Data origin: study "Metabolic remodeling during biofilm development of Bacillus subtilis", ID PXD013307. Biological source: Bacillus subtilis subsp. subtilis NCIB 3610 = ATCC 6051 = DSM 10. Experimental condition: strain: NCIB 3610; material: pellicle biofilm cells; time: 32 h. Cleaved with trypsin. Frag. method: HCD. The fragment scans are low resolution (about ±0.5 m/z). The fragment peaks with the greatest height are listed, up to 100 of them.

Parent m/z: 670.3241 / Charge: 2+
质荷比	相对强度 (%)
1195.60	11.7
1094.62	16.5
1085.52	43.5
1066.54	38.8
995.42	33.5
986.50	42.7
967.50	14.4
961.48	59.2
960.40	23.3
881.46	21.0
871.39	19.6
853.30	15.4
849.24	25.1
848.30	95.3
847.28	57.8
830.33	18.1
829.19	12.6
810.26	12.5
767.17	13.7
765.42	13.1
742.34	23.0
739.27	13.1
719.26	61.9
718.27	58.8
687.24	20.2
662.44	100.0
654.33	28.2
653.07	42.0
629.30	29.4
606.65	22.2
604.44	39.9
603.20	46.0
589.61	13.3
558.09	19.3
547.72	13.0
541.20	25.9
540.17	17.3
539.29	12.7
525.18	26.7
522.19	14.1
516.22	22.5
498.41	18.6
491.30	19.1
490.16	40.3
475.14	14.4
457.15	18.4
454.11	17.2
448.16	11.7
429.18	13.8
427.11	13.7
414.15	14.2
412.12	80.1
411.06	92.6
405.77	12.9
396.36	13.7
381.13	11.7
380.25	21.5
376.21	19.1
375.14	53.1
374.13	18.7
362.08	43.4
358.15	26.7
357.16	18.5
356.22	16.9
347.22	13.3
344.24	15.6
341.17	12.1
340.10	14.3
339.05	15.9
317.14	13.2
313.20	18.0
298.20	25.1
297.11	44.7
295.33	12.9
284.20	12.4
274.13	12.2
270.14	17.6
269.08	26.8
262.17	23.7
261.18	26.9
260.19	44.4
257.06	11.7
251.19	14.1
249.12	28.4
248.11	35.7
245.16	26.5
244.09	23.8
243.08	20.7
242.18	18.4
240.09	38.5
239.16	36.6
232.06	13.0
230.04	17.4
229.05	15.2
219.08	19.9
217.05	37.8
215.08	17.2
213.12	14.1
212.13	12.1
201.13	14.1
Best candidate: ESYLEDIDISR
Assignment confidence: very strong
Could also be: none
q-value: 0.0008 | Protein match: Plipastatin synthase subunit B (ppsB, P39846) | Species: Bacillus subtilis | Residues whose order the peaks leave open: E1-S2, I9-R11
Peak annotations:
217.05	b2
244.09	y2-H2O
357.16	y3-H2O
358.15	y3-NH3
362.08	b3-H2O
375.14	y3
376.21	y3 iso1
475.14	b4-H2O
490.16	y4
603.20	y5
718.27	y6
830.33	y7-NH3
847.28	y7
960.40	y8